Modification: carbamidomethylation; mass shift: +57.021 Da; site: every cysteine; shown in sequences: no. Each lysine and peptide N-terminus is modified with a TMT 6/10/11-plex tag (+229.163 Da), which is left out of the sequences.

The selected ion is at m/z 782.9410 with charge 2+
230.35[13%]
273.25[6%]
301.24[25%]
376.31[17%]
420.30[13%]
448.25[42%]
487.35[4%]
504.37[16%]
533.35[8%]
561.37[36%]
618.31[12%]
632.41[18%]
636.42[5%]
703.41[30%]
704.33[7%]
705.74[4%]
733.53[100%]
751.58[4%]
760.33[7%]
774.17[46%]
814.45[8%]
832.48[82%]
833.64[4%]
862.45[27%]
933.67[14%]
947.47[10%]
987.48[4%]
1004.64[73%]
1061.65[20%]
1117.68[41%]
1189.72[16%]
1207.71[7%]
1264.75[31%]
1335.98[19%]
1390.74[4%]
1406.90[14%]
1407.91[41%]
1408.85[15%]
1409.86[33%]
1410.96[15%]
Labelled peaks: 376.31 = y1; 504.37 = y2; 632.41 = y3; 703.41 = y4; 832.48 = y5; 947.47 = y6; 1004.64 = y7; 1117.68 = y8; 1264.75 = y9; 301.24 = b1; 448.25 = b2; 561.37 = b3; 618.31 = b4; 733.53 = b5; 862.45 = b6; 933.67 = b7; 1061.65 = b8; 1189.72 = b9; 487.35 = y2-NH3; 814.45 = y5-H2O; 987.48 = y7-NH3; 273.25 = a1; 420.30 = a2; 533.35 = a3; 774.17 = p-H2O^2+; 704.33 = y4 13C; 833.64 = y5 13C
Candidate sequences:
1) AFIGDEAQQK, probability 99%
Modifications: only the fixed ones
Matched intensity: 80%
Bond coverage: 9 of 9
Source protein: Actin 2 (PAPYR_5869, A0ABQ8UGT6)
Location: 139-148
Observed mass: 1563.867 Da
Order not shown by the fragments: none

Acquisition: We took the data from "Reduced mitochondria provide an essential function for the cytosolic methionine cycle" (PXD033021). In terms of species, the sample is from Paratrimastix pyriformis. The sample: material: cells; tmt channels: differential centrifugation subcellular fractions (LOPIT). Proteins were cut into peptides with trypsin. Acquisition details: instrument Orbitrap Fusion, fragmentation CID. Expect fragment mass errors of up to 0.5 m/z.